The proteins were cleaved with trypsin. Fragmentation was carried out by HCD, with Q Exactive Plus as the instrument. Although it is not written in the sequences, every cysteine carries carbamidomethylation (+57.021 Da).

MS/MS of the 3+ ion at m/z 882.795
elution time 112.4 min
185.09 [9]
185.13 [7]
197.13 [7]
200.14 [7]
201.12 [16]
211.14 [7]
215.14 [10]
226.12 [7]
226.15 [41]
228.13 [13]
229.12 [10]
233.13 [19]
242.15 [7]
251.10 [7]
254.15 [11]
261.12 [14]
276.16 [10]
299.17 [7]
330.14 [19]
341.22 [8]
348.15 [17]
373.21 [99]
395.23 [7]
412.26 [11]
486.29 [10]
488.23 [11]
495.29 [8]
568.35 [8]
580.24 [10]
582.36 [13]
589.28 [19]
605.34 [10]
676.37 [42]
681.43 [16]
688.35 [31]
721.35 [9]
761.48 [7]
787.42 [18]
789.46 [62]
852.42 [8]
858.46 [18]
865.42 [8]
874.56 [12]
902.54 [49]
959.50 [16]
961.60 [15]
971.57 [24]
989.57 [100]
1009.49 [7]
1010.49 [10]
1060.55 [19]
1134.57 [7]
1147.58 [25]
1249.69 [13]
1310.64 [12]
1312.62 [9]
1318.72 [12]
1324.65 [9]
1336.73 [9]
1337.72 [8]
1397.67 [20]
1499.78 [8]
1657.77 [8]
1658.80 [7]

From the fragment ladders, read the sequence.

With a charge of 3+, the precursor at m/z 882.795 amounts to 2645.363 Da as a neutral molecule.

y ladder (C-terminus first), start = water + proton (19.018):
y2 276.16: +257.14 = a mass that would fit E + K, or R + T
y3 373.21: +97.05 = P
y4 488.23: +115.02 = perhaps D
y5 589.28: +101.05 = T
y6 688.35: +99.07 = V
y7 787.42: +99.07 = V
y8 858.46: +71.04 = A
y9 959.50: +101.04 = T
y10 1060.55: +101.05 = T
y11 1147.58: +87.03 = S
y12 1310.64: +163.06 = Y
y13 1397.67: +87.03 = S
y15 1657.77: +260.10 = a mass that would fit E + M, or L/I + M(+15.99), or P + Y
Between the last y ion and the whole peptide (MH+): 988.60 = residues left unassigned

Starting from a proton (1.007), the b series reads from the N-terminus:
b 605.34: +604.33 = residues left unassigned
b 676.37: +71.03 = A
b 789.46: +113.09 = L/I
b 902.54: +113.08 = L/I
b 989.57: +87.03 = S
b 1249.69: +260.12 = a mass that would fit L/I + M(+15.99), or P + Y
b 1336.73: +87.04 = S
b 1499.78: +163.05 = Y

What the steps support is (604.33 Da)ALLS(260.12 Da)SYSTTAVVT(115.02 Da)P(257.14 Da); they leave the rest open. Each L may be isoleucine.

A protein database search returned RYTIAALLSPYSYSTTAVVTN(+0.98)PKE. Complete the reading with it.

RYTIA accounts for the 604.33 gap (calc. 604.333).
PY accounts for the 260.12 gap (calc. 260.116).
N(+0.98) accounts for the 115.02 gap (calc. 115.027).
KE accounts for the 257.14 gap (calc. 257.138).
Whole peptide: calculated 2645.359 Da, measured 2645.363.

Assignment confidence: 99%
Assignments: 276.16 is y2, 373.21 is y3, 488.23 is y4, 589.28 is y5, 688.35 is y6, 787.42 is y7, 858.46 is y8, 959.50 is y9, 1060.55 is y10, 1147.58 is y11, 1310.64 is y12, 1397.67 is y13, 1657.77 is y15, 605.34 is b5, 676.37 is b6, 789.46 is b7, 395.23 is b7++, 902.54 is b8, 989.57 is b9, 495.29 is b9++, 1249.69 is b11, 1336.73 is b12, 1499.78 is b13, 971.57 is b9-H2O, 486.29 is b9-H2O++, 1318.72 is b12-H2O, 185.09 is int. SP, 185.13 is int. IA, 197.13 is int. TI-H2O, 201.12 is int. LS, 215.14 is int. TI, 226.15 is int. PK, 233.13 is int. PY-CO, 251.10 is int. YS, 261.12 is int. PY, 330.14 is int. SPY-H2O, 348.15 is int. SPY